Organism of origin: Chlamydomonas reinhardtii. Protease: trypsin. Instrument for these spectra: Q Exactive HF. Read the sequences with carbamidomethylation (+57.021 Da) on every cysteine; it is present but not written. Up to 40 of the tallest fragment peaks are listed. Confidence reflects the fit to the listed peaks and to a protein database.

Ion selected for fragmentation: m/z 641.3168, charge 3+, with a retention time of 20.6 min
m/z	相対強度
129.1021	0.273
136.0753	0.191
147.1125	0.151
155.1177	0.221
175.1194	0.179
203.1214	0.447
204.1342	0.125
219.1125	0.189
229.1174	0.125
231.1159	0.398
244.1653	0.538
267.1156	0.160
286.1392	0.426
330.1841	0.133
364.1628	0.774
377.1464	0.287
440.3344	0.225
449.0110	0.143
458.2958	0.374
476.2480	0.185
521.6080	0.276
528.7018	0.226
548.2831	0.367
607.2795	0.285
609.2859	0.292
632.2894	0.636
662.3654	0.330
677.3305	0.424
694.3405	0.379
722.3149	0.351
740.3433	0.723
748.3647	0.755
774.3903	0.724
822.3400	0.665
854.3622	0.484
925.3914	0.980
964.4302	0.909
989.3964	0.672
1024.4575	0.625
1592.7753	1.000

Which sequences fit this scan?
VMVITGDNKDTAEAICGK
How sure: 99%
Other possibilities: none close

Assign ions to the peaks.
147.1125 = y1 +K, 204.1342 = y2 +G, 364.1628 = y3 +C, 548.2831 = y5 +AI, 677.3305 = y6 +E, 748.3647 = y7 +A, 964.4302 = y9 +DT, 740.3433 = y14 2+, 1592.7753 = y15 +I, 231.1159 = b2 +VM, 330.1841 = b3 +V, 129.1021 = y1-H2O, 203.1214 = a2

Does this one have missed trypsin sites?
Uncut after K9; total 1.

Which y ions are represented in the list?
y1, y2, y3, y5, y6, y7, y9, y14 and y15.

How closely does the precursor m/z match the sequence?
Expected m/z 641.3168; deviation 0.0 ppm.

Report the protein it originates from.
P-type Ca(2+) transporter (CHLRE_05g242350v5, A0A2K3DSH1), residues 645 to 662.